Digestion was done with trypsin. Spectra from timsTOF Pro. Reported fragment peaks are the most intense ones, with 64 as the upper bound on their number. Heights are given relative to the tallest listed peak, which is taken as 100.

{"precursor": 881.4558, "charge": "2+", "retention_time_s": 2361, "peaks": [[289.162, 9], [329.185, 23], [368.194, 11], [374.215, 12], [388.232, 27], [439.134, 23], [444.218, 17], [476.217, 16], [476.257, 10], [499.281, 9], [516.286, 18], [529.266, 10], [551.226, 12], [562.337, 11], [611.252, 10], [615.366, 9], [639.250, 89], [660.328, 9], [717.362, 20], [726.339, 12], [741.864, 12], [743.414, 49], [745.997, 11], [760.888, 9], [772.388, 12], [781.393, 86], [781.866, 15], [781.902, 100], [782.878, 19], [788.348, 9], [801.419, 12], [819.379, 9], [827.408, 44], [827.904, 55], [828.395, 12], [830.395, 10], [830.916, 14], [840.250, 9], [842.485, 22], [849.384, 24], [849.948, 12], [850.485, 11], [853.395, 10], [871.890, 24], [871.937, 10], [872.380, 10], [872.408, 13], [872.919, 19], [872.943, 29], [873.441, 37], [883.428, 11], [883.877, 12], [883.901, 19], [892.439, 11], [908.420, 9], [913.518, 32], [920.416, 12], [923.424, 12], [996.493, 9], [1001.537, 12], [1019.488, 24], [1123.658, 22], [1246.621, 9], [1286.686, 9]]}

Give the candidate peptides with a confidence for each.
1) TVQM[Oxidation]M[Dioxidation]PIAVQVQVNR | very likely

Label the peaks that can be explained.
289.162 [y2]; 329.185 [b3]; 388.232 [y3]; 439.134 [int(QM[Oxidation]M[Dioxidation])]; 476.217 [b4]; 516.286 [y4]; 562.337 [y10^2+]; 611.252 [a5]; 615.366 [y5]; 639.250 [b5]; 717.362 [y12^2+]; 743.414 [y6]; 781.393 [y13^2+]; 781.902 [y13^2+ iso1]; 830.916 [y14^2+]; 842.485 [y7]; 849.384 [b7]; 872.943 [p-NH3^2+]; 873.441 [p-NH3^2+ iso1]; 913.518 [y8]; 920.416 [b8]; 1019.488 [b9]; 1123.658 [y10]; 1246.621 [b11]; 1286.686 [y11]

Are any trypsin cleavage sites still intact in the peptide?
It has none.

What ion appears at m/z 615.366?
The signal at m/z 615.366 corresponds to y5, namely the last 5 residues (VQVNR), charge 1+.